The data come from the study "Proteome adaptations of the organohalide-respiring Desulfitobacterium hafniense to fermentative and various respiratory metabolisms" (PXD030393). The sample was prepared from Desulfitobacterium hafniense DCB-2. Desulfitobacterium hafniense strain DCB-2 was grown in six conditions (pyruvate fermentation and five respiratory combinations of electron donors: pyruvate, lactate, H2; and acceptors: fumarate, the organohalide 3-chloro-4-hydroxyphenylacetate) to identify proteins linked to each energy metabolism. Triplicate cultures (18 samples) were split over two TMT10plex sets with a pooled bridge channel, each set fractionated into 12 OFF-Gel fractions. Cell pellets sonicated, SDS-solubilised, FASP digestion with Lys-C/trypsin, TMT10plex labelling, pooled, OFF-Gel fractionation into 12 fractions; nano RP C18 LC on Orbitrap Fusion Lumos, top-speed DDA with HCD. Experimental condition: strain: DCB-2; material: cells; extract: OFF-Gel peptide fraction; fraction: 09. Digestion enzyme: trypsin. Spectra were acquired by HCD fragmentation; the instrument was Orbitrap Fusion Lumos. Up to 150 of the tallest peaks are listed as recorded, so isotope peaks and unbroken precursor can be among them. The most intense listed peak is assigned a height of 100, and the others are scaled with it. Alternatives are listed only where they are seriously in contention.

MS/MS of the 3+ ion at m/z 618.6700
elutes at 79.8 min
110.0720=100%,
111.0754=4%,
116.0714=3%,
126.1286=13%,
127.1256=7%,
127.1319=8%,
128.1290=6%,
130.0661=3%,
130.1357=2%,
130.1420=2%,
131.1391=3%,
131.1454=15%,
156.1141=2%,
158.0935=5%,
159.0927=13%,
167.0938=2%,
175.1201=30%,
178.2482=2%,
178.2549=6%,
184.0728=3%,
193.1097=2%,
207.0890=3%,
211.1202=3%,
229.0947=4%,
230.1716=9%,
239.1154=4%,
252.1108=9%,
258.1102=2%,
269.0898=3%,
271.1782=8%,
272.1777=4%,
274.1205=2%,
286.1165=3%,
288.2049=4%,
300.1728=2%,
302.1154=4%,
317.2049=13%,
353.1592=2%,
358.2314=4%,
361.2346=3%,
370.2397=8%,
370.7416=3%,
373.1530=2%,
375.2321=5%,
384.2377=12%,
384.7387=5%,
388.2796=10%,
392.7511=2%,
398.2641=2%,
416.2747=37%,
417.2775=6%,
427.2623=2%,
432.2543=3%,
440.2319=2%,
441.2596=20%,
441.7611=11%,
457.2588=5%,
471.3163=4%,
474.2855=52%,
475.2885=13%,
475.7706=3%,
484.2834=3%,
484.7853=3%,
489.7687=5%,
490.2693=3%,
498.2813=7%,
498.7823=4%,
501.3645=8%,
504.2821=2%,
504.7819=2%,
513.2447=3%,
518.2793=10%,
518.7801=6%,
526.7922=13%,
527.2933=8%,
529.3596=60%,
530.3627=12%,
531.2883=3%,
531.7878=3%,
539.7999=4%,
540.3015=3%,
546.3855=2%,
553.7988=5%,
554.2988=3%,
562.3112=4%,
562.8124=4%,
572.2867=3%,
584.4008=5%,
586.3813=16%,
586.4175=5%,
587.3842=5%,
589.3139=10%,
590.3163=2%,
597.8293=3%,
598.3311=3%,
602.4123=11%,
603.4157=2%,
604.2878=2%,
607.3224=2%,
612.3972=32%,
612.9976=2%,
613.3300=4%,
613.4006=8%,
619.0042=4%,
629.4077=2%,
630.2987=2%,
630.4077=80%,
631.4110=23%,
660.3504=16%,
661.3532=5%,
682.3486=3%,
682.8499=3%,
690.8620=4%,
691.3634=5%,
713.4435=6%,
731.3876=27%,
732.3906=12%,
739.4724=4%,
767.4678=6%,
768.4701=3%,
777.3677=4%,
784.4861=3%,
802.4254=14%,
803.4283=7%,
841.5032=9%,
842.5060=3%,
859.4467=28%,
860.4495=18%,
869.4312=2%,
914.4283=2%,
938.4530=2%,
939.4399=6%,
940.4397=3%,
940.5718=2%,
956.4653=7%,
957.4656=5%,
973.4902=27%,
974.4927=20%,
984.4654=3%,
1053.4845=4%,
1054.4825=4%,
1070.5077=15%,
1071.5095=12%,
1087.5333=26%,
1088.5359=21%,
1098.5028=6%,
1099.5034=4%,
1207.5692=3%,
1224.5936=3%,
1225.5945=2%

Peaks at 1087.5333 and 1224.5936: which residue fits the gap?
The observed gap, 137.0603, agrees with the residue mass of histidine (H), 137.0589.

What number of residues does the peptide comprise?
15 residues long.

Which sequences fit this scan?
(tmt)-SVLTHNNGAAADWLR
Estimated confidence: secure, 99%
Other candidates: nothing close

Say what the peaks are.
110.0720 imm(H), 111.0754 imm(H) isotope, 126.1286 reporter ion, 127.1256 reporter ion, 127.1319 reporter ion, 128.1290 reporter ion, 130.1357 reporter ion, 130.1420 reporter ion, 131.1391 reporter ion, 131.1454 reporter ion, 158.0935 y1-NH3, 159.0927 imm(W), 175.1201 y1, 211.1202 internal-TH-CO, 229.0947 internal-NN, 230.1716 intact tag, 239.1154 internal-TH, 252.1108 internal-HN, 258.1102 internal-AAD, 271.1782 y2-NH3, 272.1777 internal-WL-CO, 274.1205 internal-DW-CO, 286.1165 internal-NNG, 288.2049 y2, 300.1728 internal-WL, 302.1154 internal-DW, 317.2049 b1, 353.1592 internal-THN, 373.1530 internal-ADW, 375.2321 b5-H2O^2, 384.2377 b5^2, 384.7387 b5^2 isotope, 388.2796 a2, 398.2641 b2-H2O, 416.2747 b2, 417.2775 b2 isotope, 432.2543 b6-H2O^2, 441.2596 b6^2, 441.7611 b6^2 isotope, 457.2588 y3-NH3, 474.2855 y3, 475.2885 y3 isotope, 489.7687 b7-NH3^2, 490.2693 b7-NH3^2 isotope, 498.2813 b7^2, 498.7823 b7^2 isotope, 501.3645 a3, 518.2793 b8-NH3^2, 518.7801 b8-NH3^2 isotope, 526.7922 b8^2, 527.2933 b8^2 isotope, 529.3596 b3, 530.3627 b3 isotope, 553.7988 b9-NH3^2, 554.2988 b9-NH3^2 isotope, 562.3112 b9^2, 562.8124 b9^2 isotope, 572.2867 y4-NH3, 589.3139 y4, 590.3163 y4 isotope, 597.8293 b10^2, 598.3311 b10^2 isotope, 602.4123 a4, 603.4157 a4 isotope, 604.2878 y11-NH3^2, 612.3972 b4-H2O, 612.9976 p-NH3^3, 613.3300 p-NH3^3 isotope, 613.4006 b4-H2O isotope, 630.4077 b4, 631.4110 b4 isotope, 660.3504 y5, 661.3532 y5 isotope, 682.3486 b12-NH3^2, 682.8499 b12-NH3^2 isotope, 690.8620 b12^2, 691.3634 b12^2 isotope, 731.3876 y6, 732.3906 y6 isotope, 739.4724 a5, 767.4678 b5, 768.4701 b5 isotope, 802.4254 y7, 803.4283 y7 isotope, 859.4467 y8, 860.4495 y8 isotope, 956.4653 y9-NH3, 957.4656 y9-NH3 isotope, 973.4902 y9, 974.4927 y9 isotope, 1070.5077 y10-NH3, 1071.5095 y10-NH3 isotope, 1087.5333 y10, 1088.5359 y10 isotope, 1207.5692 y11-NH3, 1224.5936 y11, 1225.5945 y11 isotope

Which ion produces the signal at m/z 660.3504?
Assignment for m/z 660.3504: y5, i.e. the last 5 residues (ADWLR), charge 1+.

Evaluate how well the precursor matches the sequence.
Calculated m/z 618.6655 implies an error of +7.3 ppm.

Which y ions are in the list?
y1, y2, y3, y4, y5, y6, y7, y8, y9, y10 and y11.

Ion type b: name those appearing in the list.
b1, b2, b3, b4, b5, b6, b7, b8, b9, b10 and b12.